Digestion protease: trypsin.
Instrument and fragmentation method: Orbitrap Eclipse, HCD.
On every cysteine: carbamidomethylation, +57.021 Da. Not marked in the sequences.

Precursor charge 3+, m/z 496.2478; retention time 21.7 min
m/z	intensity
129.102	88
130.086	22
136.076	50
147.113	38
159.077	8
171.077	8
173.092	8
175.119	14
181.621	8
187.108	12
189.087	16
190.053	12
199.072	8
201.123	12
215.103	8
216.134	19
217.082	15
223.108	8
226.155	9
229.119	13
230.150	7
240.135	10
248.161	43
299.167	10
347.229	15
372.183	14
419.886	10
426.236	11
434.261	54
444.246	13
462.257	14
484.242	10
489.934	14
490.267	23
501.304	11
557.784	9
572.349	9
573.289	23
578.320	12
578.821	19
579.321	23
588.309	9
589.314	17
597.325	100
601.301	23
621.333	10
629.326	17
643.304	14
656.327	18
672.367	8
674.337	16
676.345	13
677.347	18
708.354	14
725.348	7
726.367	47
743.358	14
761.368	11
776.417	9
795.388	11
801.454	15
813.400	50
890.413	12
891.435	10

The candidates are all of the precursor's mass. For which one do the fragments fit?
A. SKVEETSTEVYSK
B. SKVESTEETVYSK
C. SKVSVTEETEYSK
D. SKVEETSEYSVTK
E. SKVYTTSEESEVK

Candidate D. Looking at matched b and y ions, we get 8 for A, 8 for B, 3 for C, 14 for D and 4 for E.

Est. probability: 0.99
Assigned peaks: 129.10 y1-H2O, 130.09 y1-NH3, 136.08 Y immonium, 147.11 y1, 171.08 internal TS-H2O, 187.11 internal SV, 189.09 internal TS, 199.07 internal SE-H2O, 201.12 internal VT, 216.13 b2, 217.08 internal SE, 229.12 internal VE, 230.15 y2-H2O, 248.16 y2, 299.17 y5²⁺, 347.23 y3, 372.18 b7-H2O²⁺, 426.24 b4-H2O, 434.26 y4, 444.25 b4, 573.29 b5, 597.33 y5, 656.33 b6-H2O, 674.34 b6, 708.35 y6-H2O, 726.37 y6, 743.36 b7-H2O, 761.37 b7, 795.39 y7-H2O, 813.40 y7, 890.41 b8